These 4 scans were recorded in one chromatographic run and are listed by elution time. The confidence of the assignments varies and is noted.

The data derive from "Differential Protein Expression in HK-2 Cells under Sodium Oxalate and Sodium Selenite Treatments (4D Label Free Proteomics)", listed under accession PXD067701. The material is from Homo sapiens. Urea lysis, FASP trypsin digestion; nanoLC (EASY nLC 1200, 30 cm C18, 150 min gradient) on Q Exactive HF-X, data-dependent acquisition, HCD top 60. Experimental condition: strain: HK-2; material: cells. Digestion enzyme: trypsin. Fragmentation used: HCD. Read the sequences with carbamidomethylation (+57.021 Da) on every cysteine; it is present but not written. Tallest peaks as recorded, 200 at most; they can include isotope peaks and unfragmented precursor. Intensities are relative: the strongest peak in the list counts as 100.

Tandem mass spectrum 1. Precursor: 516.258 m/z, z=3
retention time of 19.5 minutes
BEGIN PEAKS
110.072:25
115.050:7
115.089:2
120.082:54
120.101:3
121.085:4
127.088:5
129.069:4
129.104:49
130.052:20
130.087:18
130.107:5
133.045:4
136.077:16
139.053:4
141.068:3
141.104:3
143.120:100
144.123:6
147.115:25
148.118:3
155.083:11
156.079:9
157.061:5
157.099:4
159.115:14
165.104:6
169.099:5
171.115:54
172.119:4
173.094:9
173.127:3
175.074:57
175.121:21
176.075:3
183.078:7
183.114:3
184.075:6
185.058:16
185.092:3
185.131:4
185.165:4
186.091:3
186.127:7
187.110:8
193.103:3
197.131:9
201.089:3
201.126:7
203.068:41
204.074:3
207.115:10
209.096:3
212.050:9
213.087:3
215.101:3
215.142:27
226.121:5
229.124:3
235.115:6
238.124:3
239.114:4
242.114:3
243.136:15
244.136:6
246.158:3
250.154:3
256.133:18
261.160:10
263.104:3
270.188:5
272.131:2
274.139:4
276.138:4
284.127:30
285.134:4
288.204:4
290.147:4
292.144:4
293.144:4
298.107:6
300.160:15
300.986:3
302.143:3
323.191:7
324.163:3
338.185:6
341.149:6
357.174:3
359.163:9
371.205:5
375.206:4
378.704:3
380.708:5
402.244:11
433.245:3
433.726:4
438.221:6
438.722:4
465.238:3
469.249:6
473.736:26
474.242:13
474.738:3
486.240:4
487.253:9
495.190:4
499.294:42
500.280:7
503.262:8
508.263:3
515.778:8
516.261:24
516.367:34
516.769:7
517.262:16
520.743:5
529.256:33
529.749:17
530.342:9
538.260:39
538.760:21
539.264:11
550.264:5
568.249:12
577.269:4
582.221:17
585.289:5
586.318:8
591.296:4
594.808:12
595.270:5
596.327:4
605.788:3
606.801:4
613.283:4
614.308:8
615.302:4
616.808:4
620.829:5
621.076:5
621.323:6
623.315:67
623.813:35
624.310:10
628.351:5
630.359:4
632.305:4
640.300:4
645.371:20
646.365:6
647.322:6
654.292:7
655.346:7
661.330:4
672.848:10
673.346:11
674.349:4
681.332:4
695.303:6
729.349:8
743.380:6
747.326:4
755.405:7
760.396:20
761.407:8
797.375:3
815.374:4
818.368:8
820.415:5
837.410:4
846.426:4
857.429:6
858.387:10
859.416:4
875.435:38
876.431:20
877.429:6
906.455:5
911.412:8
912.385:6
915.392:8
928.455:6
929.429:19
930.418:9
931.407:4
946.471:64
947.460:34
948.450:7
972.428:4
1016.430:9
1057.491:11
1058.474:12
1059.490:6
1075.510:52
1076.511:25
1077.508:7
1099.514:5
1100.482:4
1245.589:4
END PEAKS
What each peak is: 147.115 = y1; 261.160 = y2; 530.342 = y4; 645.371 = y5; 323.191 = y5^2+; 760.396 = y6; 380.708 = y6^2+; 875.435 = y7; 438.221 = y7^2+; 946.471 = y8; 473.736 = y8^2+; 1075.510 = y9; 538.260 = y9^2+; 594.808 = y10^2+; 623.315 = y11^2+; 672.848 = y12^2+; 203.068 = b2; 302.143 = b3; 359.163 = b4; 129.104 = y1-H2O; 130.087 = y1-NH3; 244.136 = y2-NH3; 628.351 = y5-NH3; 743.380 = y6-NH3; 857.429 = y7-H2O; 928.455 = y8-H2O; 929.429 = y8-NH3; 1057.491 = y9-H2O; 1058.474 = y9-NH3; 529.256 = y9-H2O^2+; 529.749 = y9-NH3^2+; 614.308 = y11-H2O^2+; 185.058 = b2-H2O; 284.127 = b3-H2O; 341.149 = b4-H2O; 175.074 = a2; 274.139 = a3; 143.120 = int(GI-CO); 157.099 = int(VG); 159.115 = int(SV-CO); 169.099 = int(SV-H2O); 171.115 = int(GI); 173.094 = int(EA-CO); 183.078 = int(EA-H2O); 187.110 = int(SV); 201.089 = int(EA); 215.142 = int(IE-CO); 243.136 = int(IE); 300.160 = int(GIE); 130.107 = y1-H2O M+1; 144.123 = int(GI-CO) M+1; 148.118 = y1 M+1; 172.119 = int(GI) M+1; 176.075 = a2 M+1; 204.074 = b2 M+1; 438.722 = y7^2+ M+1; 538.760 = y9^2+ M+1; 539.264 = y9^2+ M+2; 623.813 = y11^2+ M+1; 624.310 = y11^2+ M+2; 673.346 = y12^2+ M+1; 876.431 = y7 M+1; 877.429 = y7 M+2; 1076.511 = y9 M+1; 1077.508 = y9 M+2
Candidates, best first: {"DSVGIEADDDRLNK": "almost certain, 99%"}

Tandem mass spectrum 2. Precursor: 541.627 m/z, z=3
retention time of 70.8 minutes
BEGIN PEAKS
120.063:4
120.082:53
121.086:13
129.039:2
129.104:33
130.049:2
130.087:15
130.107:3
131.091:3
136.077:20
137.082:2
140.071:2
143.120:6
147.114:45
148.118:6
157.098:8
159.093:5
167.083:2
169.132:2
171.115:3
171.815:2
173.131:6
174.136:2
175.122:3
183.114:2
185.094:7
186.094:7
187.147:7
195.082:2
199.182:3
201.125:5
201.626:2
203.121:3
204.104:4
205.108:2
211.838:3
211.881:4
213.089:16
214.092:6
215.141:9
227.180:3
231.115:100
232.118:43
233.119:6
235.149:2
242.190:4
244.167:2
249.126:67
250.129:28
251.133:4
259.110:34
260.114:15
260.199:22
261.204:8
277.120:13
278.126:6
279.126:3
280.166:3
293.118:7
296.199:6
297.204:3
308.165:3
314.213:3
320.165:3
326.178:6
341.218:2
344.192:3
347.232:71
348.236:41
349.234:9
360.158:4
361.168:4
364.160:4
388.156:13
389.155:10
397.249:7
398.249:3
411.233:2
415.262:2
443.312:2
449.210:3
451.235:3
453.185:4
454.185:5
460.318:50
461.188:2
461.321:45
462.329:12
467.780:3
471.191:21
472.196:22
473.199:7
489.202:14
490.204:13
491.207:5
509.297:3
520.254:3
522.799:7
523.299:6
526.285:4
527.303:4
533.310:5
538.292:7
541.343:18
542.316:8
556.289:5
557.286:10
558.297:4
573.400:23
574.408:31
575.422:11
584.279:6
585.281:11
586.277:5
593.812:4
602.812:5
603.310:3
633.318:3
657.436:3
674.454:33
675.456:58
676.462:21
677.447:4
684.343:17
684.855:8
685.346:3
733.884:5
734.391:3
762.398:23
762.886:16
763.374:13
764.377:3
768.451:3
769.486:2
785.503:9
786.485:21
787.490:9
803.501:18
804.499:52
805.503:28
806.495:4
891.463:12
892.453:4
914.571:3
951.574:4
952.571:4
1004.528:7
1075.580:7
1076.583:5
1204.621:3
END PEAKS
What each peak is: 147.114 = y1; 260.199 = y2; 533.310 = y4; 763.374 = y6; 891.463 = y7; 1004.528 = y8; 1075.580 = y9; 538.292 = y9^2+; 1204.621 = y10; 602.812 = y10^2+; 684.343 = y11^2+; 733.884 = y12^2+; 762.398 = y13^2+; 157.098 = b2; 130.087 = y1-NH3; 593.812 = y10-H2O^2+; 129.104 = a2; 136.077 = Y immonium; 159.093 = W immonium; 130.107 = a2 M+1; 131.091 = y1-NH3 M+1; 137.082 = Y immonium M+1; 148.118 = y1 M+1; 261.204 = y2 M+1; 603.310 = y10^2+ M+1; 734.391 = y12^2+ M+1; 764.377 = y6 M+1; 1076.583 = y9 M+1
Candidates, best first: {"VGVYEALKDDSWLK": "almost certain, 99%"}

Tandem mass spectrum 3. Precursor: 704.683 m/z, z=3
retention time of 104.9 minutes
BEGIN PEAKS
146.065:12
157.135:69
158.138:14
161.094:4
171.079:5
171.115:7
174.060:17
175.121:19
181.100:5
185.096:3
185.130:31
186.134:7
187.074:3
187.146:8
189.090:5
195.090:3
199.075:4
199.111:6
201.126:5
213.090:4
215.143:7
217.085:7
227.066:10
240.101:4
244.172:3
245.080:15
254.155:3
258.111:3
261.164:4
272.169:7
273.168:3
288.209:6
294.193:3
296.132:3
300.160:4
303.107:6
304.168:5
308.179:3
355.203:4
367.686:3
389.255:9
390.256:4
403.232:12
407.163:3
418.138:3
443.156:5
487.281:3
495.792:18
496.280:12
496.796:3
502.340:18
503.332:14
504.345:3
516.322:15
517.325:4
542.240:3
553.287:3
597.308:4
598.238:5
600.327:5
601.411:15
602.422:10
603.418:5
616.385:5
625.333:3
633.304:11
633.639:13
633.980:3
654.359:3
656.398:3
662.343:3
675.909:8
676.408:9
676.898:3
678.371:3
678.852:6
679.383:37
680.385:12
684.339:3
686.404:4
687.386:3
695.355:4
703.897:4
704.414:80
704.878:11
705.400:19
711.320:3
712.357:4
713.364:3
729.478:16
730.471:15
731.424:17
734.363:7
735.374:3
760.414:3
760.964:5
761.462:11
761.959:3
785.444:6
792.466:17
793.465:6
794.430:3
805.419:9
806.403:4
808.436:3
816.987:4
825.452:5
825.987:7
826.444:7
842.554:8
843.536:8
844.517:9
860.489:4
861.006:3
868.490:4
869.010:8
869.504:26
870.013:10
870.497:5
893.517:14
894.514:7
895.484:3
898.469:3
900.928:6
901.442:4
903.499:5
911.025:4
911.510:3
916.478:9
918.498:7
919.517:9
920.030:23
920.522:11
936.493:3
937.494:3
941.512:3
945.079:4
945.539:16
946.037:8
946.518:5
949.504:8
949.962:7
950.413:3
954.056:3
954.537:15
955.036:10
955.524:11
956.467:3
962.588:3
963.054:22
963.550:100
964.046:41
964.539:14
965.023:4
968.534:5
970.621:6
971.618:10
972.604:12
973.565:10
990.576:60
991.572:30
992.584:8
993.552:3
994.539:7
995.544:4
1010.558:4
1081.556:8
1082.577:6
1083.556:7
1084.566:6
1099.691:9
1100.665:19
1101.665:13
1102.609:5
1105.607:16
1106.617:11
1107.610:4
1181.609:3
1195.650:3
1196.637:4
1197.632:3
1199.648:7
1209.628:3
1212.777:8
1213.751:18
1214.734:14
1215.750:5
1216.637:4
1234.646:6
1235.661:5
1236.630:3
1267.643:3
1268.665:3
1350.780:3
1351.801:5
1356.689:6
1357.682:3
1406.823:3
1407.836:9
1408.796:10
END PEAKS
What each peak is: 175.121 = y1; 597.308 = y5; 734.363 = y6; 367.686 = y6^2+; 805.419 = y7; 918.498 = y8; 1081.556 = y9; 1209.628 = y10; 1356.689 = y11; 678.852 = y11^2+; 900.928 = y15^2+; 633.304 = y16^3+; 215.143 = b2; 187.146 = a2; 633.639 = y16^3+ M+1; 1357.682 = y11 M+1
Candidates, best first: {"LTPDDDVFQYLAHTYASR": "more likely than not, 75%", "other": "less likely, 25%"}

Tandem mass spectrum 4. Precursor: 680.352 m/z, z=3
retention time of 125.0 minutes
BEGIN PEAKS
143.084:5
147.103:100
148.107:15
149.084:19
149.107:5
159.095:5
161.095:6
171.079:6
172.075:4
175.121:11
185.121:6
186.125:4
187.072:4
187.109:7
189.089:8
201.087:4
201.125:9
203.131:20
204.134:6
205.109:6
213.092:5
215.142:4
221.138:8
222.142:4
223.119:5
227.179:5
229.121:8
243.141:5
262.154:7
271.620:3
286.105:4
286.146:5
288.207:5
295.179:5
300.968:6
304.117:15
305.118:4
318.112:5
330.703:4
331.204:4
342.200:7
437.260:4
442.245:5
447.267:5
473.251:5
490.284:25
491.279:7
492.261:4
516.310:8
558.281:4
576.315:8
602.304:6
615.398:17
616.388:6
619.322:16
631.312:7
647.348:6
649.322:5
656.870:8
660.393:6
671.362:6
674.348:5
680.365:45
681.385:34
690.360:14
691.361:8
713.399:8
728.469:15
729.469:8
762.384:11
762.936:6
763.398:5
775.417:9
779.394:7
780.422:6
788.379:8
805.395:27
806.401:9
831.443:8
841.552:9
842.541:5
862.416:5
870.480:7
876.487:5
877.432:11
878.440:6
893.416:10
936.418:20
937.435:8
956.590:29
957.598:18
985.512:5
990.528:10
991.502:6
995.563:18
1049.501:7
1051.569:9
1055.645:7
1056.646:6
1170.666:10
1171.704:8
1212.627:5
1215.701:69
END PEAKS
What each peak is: 175.121 = y1; 262.154 = y2; 490.284 = y4; 619.322 = y5; 690.360 = y6; 805.395 = y7; 936.418 = y8; 1049.501 = y9; 286.146 = b3; 649.322 = b6; 877.432 = b8; 990.528 = b9; 473.251 = y4-NH3; 602.304 = y5-NH3; 631.312 = b6-H2O; 674.348 = precursor-H2O^3+; 691.361 = y6 M+1; 806.401 = y7 M+1; 878.440 = b8 M+1
Candidates, best first: {"VGEVTYVELLMDAEGK(+43.01)SR": "highly likely, 90%"}